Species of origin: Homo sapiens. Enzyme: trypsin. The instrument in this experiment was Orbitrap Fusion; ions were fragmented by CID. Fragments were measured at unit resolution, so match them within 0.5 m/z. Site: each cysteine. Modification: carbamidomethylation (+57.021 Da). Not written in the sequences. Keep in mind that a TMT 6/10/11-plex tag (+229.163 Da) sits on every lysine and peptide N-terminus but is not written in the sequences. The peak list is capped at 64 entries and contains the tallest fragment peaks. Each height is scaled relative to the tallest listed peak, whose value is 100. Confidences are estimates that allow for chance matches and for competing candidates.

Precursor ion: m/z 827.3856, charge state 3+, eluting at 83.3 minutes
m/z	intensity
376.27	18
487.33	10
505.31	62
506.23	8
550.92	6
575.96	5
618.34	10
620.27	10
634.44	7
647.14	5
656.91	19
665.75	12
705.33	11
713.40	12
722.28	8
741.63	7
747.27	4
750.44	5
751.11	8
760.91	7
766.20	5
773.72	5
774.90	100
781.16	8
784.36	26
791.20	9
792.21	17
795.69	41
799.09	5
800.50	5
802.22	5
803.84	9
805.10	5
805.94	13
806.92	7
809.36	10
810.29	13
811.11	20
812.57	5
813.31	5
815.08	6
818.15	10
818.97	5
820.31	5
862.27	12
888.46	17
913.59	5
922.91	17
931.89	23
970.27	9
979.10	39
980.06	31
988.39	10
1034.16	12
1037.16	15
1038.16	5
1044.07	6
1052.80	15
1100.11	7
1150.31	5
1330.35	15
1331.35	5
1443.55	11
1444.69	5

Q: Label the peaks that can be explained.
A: 376.27 -> y_1, 505.31 -> y_2, 618.34 -> y_3, 705.33 -> y_4, 820.31 -> y_5, 575.96 -> y_8 2+, 487.33 -> b_2, 634.44 -> b_3, 781.16 -> b_4, 1330.35 -> b_9, 665.75 -> b_9 2+, 1443.55 -> b_10, 722.28 -> b_10 2+, 888.46 -> b_13 2+, 931.89 -> b_14 2+, 656.91 -> b_9-H2O 2+, 713.40 -> b_10-H2O 2+, 922.91 -> b_14-H2O 2+, 979.10 -> b_15-H2O 2+, 1044.07 -> b_16-H2O 2+, 988.39 -> b_15 2+ or y_15-H2O 2+, 1052.80 -> b_16 2+ or y_16-H2O 2+, 506.23 -> y_2 isotope, 1331.35 -> b_9 isotope, 1444.69 -> b_10 isotope

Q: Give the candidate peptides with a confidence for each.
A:
#1 QEFM[Oxidation]DGM[Oxidation]TELGCDSIEK | almost certain, 99%

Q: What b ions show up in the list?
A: b2, b3, b4, b9, b10, b13 and b14.

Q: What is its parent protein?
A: DCN1-like protein 1 (DCUN1D1, Q96GG9), residues 120 to 136.